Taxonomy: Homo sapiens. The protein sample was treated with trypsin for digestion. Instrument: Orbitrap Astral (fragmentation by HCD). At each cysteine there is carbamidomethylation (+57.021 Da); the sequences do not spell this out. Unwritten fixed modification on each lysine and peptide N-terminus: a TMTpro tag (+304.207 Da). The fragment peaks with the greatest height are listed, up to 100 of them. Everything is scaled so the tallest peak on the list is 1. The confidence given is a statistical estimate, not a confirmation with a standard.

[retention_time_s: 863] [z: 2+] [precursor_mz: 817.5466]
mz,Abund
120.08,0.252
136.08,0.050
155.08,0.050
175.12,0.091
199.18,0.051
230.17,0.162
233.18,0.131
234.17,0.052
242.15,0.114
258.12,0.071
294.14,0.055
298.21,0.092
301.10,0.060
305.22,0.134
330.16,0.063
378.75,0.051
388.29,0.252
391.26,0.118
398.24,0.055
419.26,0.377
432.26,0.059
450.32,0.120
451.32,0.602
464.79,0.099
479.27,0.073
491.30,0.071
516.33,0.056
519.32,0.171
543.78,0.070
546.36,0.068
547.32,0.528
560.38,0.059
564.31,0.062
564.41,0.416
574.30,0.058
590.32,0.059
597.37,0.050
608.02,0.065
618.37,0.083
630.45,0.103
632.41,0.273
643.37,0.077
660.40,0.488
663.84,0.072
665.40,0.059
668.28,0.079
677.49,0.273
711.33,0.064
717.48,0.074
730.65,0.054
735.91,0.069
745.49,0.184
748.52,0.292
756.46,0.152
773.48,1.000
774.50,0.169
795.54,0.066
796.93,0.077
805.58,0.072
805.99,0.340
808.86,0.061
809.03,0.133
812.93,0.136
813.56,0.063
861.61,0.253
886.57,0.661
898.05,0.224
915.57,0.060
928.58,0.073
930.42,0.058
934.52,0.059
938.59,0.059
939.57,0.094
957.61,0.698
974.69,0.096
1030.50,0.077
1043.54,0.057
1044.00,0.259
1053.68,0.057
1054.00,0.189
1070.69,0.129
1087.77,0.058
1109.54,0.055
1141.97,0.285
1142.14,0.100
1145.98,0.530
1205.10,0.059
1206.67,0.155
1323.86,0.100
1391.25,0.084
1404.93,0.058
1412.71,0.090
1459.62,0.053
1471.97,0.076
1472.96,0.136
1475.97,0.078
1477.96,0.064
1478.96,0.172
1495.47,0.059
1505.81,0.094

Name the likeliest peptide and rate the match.
NQLLLALLK [0.99]

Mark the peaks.
451.32 [y1], 564.41 [y2], 677.49 [y3], 748.52 [y4], 861.61 [y5], 974.69 [y6], 1087.77 [y7], 419.26 [b1], 547.32 [b2], 660.40 [b3], 773.48 [b4], 886.57 [b5], 957.61 [b6], 1070.69 [b7], 643.37 [b3-NH3], 756.46 [b4-NH3], 391.26 [a1], 519.32 [a2], 632.41 [a3], 809.03 [precursor-NH3++], 242.15 [internal QL], 298.21 [internal LLA]